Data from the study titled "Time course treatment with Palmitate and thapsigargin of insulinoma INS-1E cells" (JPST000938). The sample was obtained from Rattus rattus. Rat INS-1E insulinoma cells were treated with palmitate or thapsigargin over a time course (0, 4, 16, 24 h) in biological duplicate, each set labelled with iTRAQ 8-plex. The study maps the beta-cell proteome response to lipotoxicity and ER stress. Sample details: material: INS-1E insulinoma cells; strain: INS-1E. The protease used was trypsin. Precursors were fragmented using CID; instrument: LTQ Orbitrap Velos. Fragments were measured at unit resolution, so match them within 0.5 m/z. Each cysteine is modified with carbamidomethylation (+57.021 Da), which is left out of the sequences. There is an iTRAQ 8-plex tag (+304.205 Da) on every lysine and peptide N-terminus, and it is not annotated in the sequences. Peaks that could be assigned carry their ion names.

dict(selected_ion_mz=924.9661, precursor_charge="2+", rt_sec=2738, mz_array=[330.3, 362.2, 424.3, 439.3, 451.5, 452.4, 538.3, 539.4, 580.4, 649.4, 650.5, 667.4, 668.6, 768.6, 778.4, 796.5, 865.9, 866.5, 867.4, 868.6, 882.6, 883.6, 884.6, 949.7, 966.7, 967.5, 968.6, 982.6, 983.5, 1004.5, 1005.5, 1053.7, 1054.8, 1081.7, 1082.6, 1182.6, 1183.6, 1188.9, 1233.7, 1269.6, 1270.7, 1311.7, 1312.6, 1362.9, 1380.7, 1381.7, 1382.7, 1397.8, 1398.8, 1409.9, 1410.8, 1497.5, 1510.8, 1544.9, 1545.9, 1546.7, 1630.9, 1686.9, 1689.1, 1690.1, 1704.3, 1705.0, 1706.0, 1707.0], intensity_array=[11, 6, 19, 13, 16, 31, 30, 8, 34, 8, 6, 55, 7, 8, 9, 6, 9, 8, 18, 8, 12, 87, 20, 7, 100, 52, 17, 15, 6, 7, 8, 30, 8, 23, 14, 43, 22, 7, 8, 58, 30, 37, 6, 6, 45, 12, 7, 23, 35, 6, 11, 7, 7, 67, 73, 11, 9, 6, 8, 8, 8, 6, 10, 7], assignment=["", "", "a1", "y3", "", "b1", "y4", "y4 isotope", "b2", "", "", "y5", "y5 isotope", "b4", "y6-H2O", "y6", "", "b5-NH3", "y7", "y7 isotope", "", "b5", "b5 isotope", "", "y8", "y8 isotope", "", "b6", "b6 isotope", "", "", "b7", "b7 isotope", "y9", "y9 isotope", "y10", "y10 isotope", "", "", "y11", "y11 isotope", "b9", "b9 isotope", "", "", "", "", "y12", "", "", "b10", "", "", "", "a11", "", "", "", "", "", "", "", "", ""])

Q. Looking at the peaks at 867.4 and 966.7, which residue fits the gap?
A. The match is valine (V): gap 99.3, residue mass 99.1.

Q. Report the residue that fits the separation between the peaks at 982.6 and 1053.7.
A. It works out to 71.1, which fits alanine (A) (residue mass 71.0).

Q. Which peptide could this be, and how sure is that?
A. FQSTDVAEEVYTR - very high

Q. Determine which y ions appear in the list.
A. y3, y4, y5, y6, y7, y8, y9, y10, y11 and y12.

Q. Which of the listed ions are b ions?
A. b1, b2, b4, b5, b6, b7, b9 and b10.

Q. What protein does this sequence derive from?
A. Guanine deaminase (Gda, Q9WTT6, Rattus norvegicus), residues 114 to 126.